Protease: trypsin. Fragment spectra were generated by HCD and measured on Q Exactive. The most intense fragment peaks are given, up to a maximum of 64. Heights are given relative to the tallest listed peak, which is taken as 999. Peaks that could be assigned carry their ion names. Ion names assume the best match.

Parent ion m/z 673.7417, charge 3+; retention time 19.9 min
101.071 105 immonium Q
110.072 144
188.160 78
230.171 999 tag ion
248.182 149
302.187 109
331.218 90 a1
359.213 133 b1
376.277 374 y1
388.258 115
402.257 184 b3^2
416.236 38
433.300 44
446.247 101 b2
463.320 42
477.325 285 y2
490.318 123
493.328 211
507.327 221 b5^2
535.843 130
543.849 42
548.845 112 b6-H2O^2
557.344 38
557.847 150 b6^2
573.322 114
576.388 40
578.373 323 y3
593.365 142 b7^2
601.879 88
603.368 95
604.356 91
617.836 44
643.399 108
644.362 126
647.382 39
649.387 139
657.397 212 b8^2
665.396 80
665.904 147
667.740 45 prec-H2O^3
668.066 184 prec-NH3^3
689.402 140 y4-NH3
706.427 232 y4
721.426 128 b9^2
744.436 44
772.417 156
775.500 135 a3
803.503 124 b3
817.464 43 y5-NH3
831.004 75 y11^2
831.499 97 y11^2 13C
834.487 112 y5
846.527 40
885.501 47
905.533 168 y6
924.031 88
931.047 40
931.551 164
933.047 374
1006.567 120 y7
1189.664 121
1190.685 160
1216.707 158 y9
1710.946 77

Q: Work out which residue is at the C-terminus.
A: Lysine, symbol K.

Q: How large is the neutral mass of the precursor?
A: The m/z less the proton mass (1.00728), all multiplied by 3, is 2018.203 Da.

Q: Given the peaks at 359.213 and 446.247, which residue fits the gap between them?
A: The gap comes to 87.034. The residue that fits is serine (S), residue mass 87.032.

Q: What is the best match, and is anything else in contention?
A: [+229.1629]-ESK[+229.1629]PLTAQQTTK[+229.1629]
Certainty: very strong
Looks chimeric with: [+229.1629]-GNTAAQLSK[+229.1629] (2+), giving b4 573.322, y3 576.388, b5 644.362, b6 772.417, y6 846.527, b7 885.501